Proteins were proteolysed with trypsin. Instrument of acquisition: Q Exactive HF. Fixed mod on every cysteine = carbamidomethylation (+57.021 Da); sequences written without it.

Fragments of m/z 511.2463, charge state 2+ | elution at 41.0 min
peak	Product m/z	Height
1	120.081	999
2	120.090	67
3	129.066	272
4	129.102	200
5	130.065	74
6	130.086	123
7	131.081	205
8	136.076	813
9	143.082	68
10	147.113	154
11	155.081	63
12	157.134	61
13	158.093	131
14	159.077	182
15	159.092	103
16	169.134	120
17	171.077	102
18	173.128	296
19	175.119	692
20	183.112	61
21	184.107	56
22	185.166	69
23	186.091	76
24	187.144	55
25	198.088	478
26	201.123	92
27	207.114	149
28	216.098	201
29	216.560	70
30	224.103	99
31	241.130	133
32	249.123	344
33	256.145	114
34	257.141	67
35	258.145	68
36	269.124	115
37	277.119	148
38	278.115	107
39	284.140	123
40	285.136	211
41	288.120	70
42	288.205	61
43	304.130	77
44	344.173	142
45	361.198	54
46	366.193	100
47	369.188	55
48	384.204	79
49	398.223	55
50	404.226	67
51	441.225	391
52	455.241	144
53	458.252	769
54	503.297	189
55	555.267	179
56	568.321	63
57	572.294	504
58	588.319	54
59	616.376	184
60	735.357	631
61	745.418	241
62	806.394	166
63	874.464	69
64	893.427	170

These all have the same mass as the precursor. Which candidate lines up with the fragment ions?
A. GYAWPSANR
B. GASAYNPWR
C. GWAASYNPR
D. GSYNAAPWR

B, that is, GASAYNPWR. For the b and y ions, the match counts are 1 for A, 9 for B, 1 for C and 3 for D.

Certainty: 99%
Labelled peaks: {"b2": 129.07, "internal AS-CO": 131.08, "imm Y": 136.08, "y1-NH3": 158.09, "internal AS": 159.08, "imm W": 159.09, "y1": 175.12, "b3-H2O": 198.09, "b3": 216.10, "internal PW-CO": 256.15, "b4-H2O": 269.12, "internal YN": 278.12, "internal PW": 284.14, "y2-NH3": 344.17, "y2": 361.20, "y3-NH3": 441.23, "y3": 458.25, "y4-NH3": 555.27, "y4": 572.29, "y5": 735.36, "y6": 806.39, "y7": 893.43}